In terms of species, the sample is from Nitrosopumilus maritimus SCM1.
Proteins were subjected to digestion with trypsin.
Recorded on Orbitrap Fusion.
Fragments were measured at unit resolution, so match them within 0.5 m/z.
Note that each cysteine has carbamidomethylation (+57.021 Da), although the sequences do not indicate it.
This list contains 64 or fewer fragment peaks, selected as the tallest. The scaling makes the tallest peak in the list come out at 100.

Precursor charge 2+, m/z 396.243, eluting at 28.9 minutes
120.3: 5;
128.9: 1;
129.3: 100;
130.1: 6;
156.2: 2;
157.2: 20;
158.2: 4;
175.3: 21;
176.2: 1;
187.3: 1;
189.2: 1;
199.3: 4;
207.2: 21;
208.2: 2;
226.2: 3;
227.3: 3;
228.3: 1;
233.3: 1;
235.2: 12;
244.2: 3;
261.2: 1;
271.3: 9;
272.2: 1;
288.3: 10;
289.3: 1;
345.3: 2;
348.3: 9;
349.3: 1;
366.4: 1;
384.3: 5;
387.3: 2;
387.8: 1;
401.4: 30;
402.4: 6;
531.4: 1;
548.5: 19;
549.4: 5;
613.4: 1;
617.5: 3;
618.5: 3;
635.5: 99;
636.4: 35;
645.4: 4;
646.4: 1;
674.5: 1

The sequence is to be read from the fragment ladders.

Precursor (2+) at m/z 396.243: neutral mass 790.471 Da.

y ladder from the C-terminus, baseline water + proton = 19.018:
y1 175.3: +156.3 = R
y2 288.3: +113.0 = L/I
y3 401.4: +113.1 = L/I
y4 548.5: +147.1 = F
y5 635.5: +87.0 = S
Last y ion to whole peptide (MH+): 156.0 = a gap that could be R, or G + V

Starting from a proton (1.007), the b series reads from the N-terminus:
b 157.2: +156.2 = a gap that could be R, or G + V
b 244.2: +87.0 = S

The steps fix [gap 156.2]SFLLR, where a mass stands for residues that they leave open. I and L are not distinguished.

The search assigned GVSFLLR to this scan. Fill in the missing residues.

The gap of 156.2 is GV, calculated 156.090.
Calculated mass 790.470 Da; observed 790.471 Da.

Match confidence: 99%
Peak assignments: 120.3 -> immonium F; 129.3 -> a2; 157.2 -> b2; 175.3 -> y1; 226.2 -> b3-H2O; 244.2 -> b3; 271.3 -> y2-NH3; 288.3 -> y2; 384.3 -> y3-NH3; 401.4 -> y3; 402.4 -> y3+i; 548.5 -> y4; 549.4 -> y4+i; 618.5 -> y5-NH3; 635.5 -> y5; 636.4 -> y5+i